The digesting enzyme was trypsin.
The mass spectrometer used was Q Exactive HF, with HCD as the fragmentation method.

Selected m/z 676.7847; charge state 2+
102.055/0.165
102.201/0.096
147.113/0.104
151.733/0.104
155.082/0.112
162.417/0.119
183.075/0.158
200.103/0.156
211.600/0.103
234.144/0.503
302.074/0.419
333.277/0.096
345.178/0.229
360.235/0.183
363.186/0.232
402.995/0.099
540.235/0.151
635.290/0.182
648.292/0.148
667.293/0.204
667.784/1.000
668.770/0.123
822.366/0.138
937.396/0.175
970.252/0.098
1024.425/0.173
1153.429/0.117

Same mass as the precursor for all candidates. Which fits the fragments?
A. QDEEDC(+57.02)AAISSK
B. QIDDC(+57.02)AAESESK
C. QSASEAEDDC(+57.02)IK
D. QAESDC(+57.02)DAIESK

Candidate D. How many b and y ions does each candidate match? 2 for A, 3 for B, 1 for C and 7 for D.

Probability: 99%
Fragment ions: 667.784 is prec-18^2 | 234.144 is y2 | 363.186 is y3 | 345.178 is y3-18 | 937.396 is y8 | 1024.425 is y9 | 102.055 is E immonium | 183.075 is b2-17 | 200.103 is b2 | 822.366 is y7 | 147.113 is y1